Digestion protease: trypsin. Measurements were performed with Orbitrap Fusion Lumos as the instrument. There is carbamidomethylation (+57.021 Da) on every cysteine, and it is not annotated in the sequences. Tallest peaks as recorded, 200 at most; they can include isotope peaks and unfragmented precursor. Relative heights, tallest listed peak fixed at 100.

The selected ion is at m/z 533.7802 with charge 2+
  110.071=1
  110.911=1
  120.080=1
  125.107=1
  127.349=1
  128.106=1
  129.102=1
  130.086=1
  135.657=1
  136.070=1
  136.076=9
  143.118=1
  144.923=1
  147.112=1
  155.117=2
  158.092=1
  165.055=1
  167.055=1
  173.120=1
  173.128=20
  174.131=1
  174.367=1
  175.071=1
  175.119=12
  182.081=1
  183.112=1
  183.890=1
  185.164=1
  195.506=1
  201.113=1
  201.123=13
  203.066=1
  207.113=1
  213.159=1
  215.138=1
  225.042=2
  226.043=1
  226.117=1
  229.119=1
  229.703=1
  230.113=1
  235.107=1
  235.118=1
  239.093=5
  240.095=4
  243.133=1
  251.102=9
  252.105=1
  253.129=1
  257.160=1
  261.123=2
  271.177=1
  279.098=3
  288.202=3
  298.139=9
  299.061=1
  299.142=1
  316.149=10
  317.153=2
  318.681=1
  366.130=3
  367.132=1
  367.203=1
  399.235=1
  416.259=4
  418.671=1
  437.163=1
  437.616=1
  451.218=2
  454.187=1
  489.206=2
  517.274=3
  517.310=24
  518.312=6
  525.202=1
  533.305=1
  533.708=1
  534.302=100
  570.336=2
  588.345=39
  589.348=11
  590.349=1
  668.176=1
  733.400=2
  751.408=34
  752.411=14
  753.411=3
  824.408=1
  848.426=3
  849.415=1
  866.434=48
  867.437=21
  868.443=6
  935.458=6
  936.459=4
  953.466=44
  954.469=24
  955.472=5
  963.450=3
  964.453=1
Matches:
1) LSDYATQLR (99%)
Modifications: none
Elemental formula: C46H75N13O16
Monoisotopic mass: 1065.5455 Da
Explained intensity: 72%
Bond coverage: 8 of 8
Residues the ladder does not order: none
Explained peaks:
136.076,Imm-Y
158.092,y1-NH3
173.128,a2
174.131,a2 M+1
175.071,internal-SD-CO
175.119,y1
183.112,b2-H2O
201.123,b2
203.066,internal-SD
207.113,internal-YA-CO
230.113,internal-TQ
235.107,internal-YA
251.102,internal-DY-CO
252.105,internal-DY-CO M+1
271.177,y2-NH3
279.098,internal-DY
288.202,y2
298.139,b3-H2O
299.142,b3-H2O M+1
316.149,b3
317.153,b3 M+1
366.130,internal-SDY
367.132,internal-SDY M+1
367.203,y6-H2O^2+
399.235,y3-NH3
416.259,y3
437.163,internal-SDYA
517.310,y4
518.312,y4 M+1
570.336,y5-H2O
588.345,y5
589.348,y5 M+1
590.349,y5 M+2
733.400,y6-H2O
751.408,y6
752.411,y6 M+1
753.411,y6 M+2
848.426,y7-H2O
849.415,y7-NH3
866.434,y7
867.437,y7 M+1
868.443,y7 M+2
935.458,y8-H2O
936.459,y8-H2O M+1
953.466,y8
954.469,y8 M+1
955.472,y8 M+2